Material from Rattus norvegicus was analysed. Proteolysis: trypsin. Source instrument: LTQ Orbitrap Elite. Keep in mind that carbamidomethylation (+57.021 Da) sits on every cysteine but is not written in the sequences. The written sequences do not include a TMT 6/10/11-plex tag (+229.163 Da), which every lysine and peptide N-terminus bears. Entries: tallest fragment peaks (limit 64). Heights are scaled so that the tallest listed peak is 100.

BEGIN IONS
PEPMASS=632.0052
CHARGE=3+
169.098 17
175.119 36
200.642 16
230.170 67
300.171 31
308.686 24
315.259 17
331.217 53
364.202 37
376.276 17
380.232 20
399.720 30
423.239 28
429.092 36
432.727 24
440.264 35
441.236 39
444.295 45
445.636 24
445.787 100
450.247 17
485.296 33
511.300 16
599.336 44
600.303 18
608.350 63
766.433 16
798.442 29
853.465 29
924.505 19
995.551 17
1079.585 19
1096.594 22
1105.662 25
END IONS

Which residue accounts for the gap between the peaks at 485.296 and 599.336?
The observed gap, 114.040, agrees with the residue mass of asparagine (N), 114.043.

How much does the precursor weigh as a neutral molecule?
The neutral mass is 1892.994 Da, from (m/z − 1.00728) × 3.

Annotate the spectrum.
175.119  y1
440.264  y4
511.300  y5
608.350  y6
766.433  y8
853.465  y9
924.505  y10
995.551  y11
1096.594  y12
331.217  b1
485.296  b3
599.336  b4
798.442  b6
423.239  y4-NH3
230.170  whole tag

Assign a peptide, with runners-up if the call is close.
  TPGNQATAASGTPAPPAR, 0.99

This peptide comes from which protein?
Y box binding protein 2 (Ybx2, D4A3P0), residues 66 to 83.

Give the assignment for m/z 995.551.
Ion: y11. m/z: 995.551. Corresponds to the last 11 residues (AASGTPAPPAR), charge 1+.